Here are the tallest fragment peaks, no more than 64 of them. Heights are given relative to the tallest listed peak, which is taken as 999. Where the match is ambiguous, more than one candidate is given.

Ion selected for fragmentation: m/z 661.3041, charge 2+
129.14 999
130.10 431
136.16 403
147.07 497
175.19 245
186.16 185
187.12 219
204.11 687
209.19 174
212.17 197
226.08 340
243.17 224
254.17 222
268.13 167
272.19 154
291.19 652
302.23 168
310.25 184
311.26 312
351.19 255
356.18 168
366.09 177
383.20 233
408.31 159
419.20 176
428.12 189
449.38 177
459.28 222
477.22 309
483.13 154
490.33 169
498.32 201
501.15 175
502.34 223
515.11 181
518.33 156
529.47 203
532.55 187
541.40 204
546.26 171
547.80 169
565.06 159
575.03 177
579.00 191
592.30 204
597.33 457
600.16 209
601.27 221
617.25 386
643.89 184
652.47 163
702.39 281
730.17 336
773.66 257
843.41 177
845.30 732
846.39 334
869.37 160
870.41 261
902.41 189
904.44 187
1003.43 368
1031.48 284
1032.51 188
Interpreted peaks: 129.14 is y(1)-18 | 136.16 is imm(Y) | 147.07 is y(1) | 186.16 is y(2)-18 | 187.12 is y(2)-17 | 204.11 is y(2) | 268.13 is b(2) | 291.19 is y(3) | 366.09 is b(3)-17 | 383.20 is b(3) | 477.22 is y(5) | 546.26 is b(4) | 592.30 is y(6) | 600.16 is b(5)-17 | 617.25 is b(5) | 652.47 is precursor-18^2 | 702.39 is a(6) | 845.30 is b(7) | 846.39 is b(7) isotope | 902.41 is b(8) | 1031.48 is b(9) | 1032.51 is b(9) isotope
Suggested sequence: [-17.0265]-QRDYALDGESGK
Estimated probability: 99%
Close rivals: nothing close
Molecular formula: C55H84N16O22 | Calculated mass: 1320.5946 Da | Error: -0.7 ppm | Share of listed intensity explained: 46% | Bonds covered: 10 of 11 | From protein: Signal recognition particle subunit SRP68 (Srp68, Q8BMA6) | Location: 360-371 | Taxon: Mus musculus | Measured neutral mass: 1320.594 Da

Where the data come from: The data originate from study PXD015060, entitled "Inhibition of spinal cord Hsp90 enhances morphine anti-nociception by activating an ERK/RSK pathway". The sample was prepared from Mus musculus. Sample conditions: material: spinal cord lysate; extract: SDS-PAGE gel slice, in-gel trypsin digest. MS used: Orbitrap Fusion Lumos. Fragment tolerance: 0.5 m/z.